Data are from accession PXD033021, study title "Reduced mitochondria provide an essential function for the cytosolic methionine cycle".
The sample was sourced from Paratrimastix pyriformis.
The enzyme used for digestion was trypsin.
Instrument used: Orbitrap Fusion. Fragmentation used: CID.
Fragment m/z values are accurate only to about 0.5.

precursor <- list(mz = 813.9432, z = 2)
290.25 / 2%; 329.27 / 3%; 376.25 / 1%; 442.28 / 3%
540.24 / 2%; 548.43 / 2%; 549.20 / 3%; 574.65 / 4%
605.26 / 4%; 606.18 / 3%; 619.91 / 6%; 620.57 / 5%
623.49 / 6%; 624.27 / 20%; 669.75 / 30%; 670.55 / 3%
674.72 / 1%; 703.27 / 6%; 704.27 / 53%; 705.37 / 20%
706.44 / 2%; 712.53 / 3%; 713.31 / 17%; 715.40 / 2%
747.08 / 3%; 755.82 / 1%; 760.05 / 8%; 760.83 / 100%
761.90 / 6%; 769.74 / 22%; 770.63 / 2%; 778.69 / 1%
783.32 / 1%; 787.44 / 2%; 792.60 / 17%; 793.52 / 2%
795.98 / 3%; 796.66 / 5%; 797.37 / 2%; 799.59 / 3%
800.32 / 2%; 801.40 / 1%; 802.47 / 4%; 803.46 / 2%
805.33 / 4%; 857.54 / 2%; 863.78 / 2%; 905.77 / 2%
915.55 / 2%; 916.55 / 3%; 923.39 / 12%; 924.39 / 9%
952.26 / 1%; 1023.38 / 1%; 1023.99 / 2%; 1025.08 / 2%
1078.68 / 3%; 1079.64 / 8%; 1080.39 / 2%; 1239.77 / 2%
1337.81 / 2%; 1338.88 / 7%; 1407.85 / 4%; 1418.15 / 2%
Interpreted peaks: 549.20 y5, 923.39 y8 +PNY, 442.28 b2 +(+229.16)-IV, 605.26 b3 +Y, 704.27 b4 +V, 915.55 b6 +PN, 1078.68 b7 +Y, 705.37 b4 M+1, 924.39 y8 M+1
Top candidate: (+229.16)-IVYVPNYC(+57.02)VSLA - 99%
Calculated mass: 1625.8690 Da
Share of listed intensity explained: 24%
Bonds covered: 5 of 11
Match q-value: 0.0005
From protein: Alpha-1,4 glucan phosphorylase (PAPYR_3115, A0ABQ8UUU0)
Protein positions: 700-711
Organism: Paratrimastix pyriformis
Neutral mass: 1625.872 Da
Order not fixed by the main ion series: I1-V2, P5-N6, C8-A12